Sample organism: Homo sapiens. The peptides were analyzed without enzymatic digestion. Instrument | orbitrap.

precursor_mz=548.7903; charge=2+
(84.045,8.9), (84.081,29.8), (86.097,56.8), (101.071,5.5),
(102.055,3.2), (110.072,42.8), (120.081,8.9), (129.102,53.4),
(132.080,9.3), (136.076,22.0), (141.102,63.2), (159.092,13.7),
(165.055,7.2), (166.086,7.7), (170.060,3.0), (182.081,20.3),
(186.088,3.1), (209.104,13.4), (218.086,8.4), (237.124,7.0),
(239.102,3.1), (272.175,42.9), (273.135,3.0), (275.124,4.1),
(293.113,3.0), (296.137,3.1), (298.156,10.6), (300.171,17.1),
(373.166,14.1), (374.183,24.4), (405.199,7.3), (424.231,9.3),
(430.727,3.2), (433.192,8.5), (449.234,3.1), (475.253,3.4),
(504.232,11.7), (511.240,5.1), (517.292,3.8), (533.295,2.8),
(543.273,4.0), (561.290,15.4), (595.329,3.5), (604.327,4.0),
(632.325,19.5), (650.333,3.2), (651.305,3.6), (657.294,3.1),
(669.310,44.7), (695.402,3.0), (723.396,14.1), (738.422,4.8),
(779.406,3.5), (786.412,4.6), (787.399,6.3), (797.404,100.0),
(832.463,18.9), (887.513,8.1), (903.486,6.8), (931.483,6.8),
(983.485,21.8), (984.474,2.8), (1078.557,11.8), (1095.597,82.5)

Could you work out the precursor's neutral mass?
Result 1095.566 Da; calc: (m/z − 1.00728) × 2.

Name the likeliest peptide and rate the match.
LWKGTHHAF [99%]

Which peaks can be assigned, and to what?
84.081,immonium K-NH3
86.097,immonium L/I
110.072,immonium H
120.081,immonium F
159.092,immonium W
166.086,y1
209.104,HA internal
237.124,y2
272.175,a2
275.124,HH internal
296.137,GTH internal
300.171,b2
374.183,y3
424.231,KGTH internal
430.727,b7++
433.192,GTHH internal
511.240,y4
651.305,y6-H2O
669.310,y6
695.402,a6
723.396,b6
797.404,y7
931.483,b8
983.485,y8

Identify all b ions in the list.
b2, b6, b7 and b8.

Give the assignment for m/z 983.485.
That's y8 at m/z 983.485, in other words the last 8 residues (WKGTHHAF), charge 1+.